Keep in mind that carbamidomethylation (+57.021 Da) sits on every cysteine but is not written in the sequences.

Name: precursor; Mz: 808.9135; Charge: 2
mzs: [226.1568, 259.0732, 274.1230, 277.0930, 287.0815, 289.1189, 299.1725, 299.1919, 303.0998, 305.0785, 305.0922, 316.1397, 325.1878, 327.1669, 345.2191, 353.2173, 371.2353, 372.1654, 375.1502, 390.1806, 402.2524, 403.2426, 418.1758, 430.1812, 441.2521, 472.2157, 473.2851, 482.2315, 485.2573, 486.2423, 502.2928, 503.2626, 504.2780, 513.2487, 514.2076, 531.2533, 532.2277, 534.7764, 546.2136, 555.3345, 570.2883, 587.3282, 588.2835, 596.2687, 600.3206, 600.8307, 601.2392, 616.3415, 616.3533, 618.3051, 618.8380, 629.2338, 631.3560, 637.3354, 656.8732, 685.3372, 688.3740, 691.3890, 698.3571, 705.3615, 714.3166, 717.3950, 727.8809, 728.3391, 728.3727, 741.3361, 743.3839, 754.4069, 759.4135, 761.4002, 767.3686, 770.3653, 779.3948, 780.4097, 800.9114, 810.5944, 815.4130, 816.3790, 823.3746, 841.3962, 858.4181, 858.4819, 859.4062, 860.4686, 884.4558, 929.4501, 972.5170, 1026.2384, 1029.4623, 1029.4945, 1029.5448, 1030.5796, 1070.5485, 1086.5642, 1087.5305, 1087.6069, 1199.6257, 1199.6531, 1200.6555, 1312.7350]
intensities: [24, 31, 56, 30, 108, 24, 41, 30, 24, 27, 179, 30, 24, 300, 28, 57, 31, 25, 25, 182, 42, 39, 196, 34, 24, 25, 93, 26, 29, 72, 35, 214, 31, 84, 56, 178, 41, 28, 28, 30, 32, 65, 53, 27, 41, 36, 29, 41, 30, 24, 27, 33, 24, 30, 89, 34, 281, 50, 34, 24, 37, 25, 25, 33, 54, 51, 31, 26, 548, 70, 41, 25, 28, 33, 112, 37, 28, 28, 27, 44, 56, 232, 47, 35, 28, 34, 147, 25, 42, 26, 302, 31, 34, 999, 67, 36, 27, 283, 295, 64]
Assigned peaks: y4 402.2524, y5 +A 473.2851, y6 +N 587.3282, y7 +T 688.3740, y8 +A 759.4135, y9 +V 858.4819, y10 +N 972.5170, y11 +G 1029.5448, y12 +G 1086.5642, y13 +I 1199.6531, y14 +L 1312.7350, y14²⁺ 656.8732, y16²⁺ +SC 780.4097, b3 +GSC 305.0922, b4 +L 418.1758, b5 +I 531.2533, b6 +G 588.2835, b9 +GNV 858.4181, b10 +A 929.4501, y12-H2O²⁺ 534.7764, y15-H2O²⁺ 727.8809, y15-NH3²⁺ 728.3727, b3-H2O 287.0815, b5-H2O 513.2487, b8-H2O 741.3361, b9-NH3 841.3962, a3 277.0930, a4 390.1806, a5 503.2626, int(CL) 274.1230, int(AGGL) 299.1725, y13+i 1200.6555
Match: GSCLIGGNVATNAGGLR, almost certain
Modifications: only the fixed ones
Molecular formula: C65H113N23O23S
Theoretical neutral mass: 1615.8100 Da
Explained intensity: 66%
Observed mass: 1615.812 Da
Stretches of unproven order: S2-C3, G14-R17

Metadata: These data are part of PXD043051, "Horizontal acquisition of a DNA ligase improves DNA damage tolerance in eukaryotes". The sample comes from Adineta vaga. Sample details: material: whole animal soluble protein extract. Proteins were proteolysed with trypsin. Mass spectrometer used: timsTOF Pro.